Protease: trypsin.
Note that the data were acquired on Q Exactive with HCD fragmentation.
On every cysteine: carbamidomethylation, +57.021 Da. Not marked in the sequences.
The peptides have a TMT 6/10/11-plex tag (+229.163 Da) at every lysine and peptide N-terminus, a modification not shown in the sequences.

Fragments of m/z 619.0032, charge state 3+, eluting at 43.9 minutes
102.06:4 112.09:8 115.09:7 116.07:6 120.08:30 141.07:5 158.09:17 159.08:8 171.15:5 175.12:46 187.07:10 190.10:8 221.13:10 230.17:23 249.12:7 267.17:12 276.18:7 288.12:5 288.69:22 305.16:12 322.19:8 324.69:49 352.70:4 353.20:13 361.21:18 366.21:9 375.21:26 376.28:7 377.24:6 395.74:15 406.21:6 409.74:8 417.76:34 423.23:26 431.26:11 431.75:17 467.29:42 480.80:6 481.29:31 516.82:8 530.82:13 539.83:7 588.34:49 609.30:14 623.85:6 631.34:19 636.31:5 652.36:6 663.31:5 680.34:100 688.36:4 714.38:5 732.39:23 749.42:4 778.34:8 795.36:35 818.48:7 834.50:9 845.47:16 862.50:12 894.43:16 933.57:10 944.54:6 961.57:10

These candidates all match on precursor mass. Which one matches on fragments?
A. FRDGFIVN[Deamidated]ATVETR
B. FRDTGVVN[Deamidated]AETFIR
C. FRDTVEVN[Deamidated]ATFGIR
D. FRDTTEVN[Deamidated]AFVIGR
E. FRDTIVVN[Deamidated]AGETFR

The peptide is FRDTIVVN[Deamidated]AGETFR (E).

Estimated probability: 99%
Identified fragments:
| m/z | ion |
|---|---|
| 680.34 | y6 |
| 588.34 | b8^2 |
| 324.69 | b3^2 |
| 175.12 | y1 |
| 795.36 | y7 |
| 481.29 | b6^2 |
| 120.08 | F immonium |
| 423.23 | y3 |
| 375.21 | b4^2 |
| 230.17 | intact tag |
| 732.39 | b4-17 |
| 631.34 | b3-17 |
| 431.75 | b5^2 |
| 158.09 | y1-17 |
| 845.47 | b5-17 |
| 894.43 | y8 |
| 609.30 | y5 |
| 530.82 | b7^2 |
| 305.16 | y2-17 |
| 267.17 | b2^2 |
| 862.50 | b5 |
| 933.57 | a6 |
| 187.07 | internal N[Deamidated]A |
| 221.13 | internal TF-28 |
| 961.57 | b6 |
| 366.21 | b4-18^2 |
| 834.50 | a5 |
| 159.08 | internal N[Deamidated]A-28 |
| 112.09 | R-17 immonium |
| 778.34 | y7-17 |
| 322.19 | y2 |
| 249.12 | internal TF |
| 944.54 | b6-17 |
| 406.21 | y3-17 |
| 652.36 | b10^2 |
| 377.24 | b1 |
| 623.85 | b9^2 |
| 663.31 | y6-17 |
| 288.12 | internal GET |
| 749.42 | b4 |
| 102.06 | E immonium |